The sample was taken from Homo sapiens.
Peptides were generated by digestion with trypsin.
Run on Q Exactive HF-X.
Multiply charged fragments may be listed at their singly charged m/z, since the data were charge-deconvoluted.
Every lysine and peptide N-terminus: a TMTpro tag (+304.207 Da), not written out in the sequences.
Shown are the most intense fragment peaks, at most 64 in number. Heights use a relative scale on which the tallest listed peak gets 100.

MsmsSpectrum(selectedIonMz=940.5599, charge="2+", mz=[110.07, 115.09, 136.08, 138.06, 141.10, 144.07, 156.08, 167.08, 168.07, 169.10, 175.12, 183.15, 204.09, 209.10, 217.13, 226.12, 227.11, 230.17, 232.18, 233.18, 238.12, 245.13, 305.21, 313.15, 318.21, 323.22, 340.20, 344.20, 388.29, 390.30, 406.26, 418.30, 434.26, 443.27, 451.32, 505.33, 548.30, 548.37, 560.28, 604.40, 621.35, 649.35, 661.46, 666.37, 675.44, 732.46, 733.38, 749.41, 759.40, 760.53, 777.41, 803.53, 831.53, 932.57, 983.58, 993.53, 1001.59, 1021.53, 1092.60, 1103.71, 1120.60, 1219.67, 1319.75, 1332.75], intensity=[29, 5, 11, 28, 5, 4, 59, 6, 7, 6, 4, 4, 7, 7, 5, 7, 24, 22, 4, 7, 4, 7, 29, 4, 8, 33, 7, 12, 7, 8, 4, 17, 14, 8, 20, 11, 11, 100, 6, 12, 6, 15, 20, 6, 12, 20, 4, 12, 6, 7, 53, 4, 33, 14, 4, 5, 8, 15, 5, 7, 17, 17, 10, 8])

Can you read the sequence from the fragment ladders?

Precursor (2+) at m/z 940.5599: neutral mass 1879.105 Da.

From the C-terminus, the y series, with water plus one proton (19.018) as its origin:
y1 451.32: +432.30 = K(+304.21)
y2 548.37: +97.05 = P
y3 661.46: +113.09 = L/I
y4 760.53: +99.07 = V
y 1103.71: +343.18 = residues left unassigned
How far from the last y ion to MH+? 776.40 = residues left unassigned

b ladder from the N-terminus, baseline proton = 1.007:
b1 434.26: +433.25 = E with the terminal +304.21
b2 548.30: +114.04 = N
b3 649.35: +101.05 = T
b4 777.41: +128.06 = Q
b6 1021.53: +244.12 = a gap that fits F + P, or L/I + M (order open)
b7 1120.60: +99.07 = V
b8 1219.67: +99.07 = V
b9 1332.75: +113.08 = L/I
Last b ion to whole peptide (MH+, less water): 529.35 = a gap that fits K(+304.21) + P (order open)

From these steps alone: ENTQ<gap 244.12>VVLPK. Read L as L or I.

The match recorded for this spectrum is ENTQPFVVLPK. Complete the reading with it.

- PF: calculated 244.121, observed 244.12
The peptide's calculated mass is 1879.106 Da.

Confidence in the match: firm, 99%
What each peak is: 305.21: cleaved tag, 344.20: int(PFV), 406.26: a1, 434.26: b1, 443.27: int(PFVV), 451.32: y1, 548.30: b2, 548.37: y2, 621.35: a3, 649.35: b3, 661.46: y3, 749.41: a4, 759.40: b4-18, 760.53: y4, 777.41: b4, 993.53: a6, 1021.53: b6, 1092.60: a7, 1103.71: y7, 1120.60: b7, 1219.67: b8, 1332.75: b9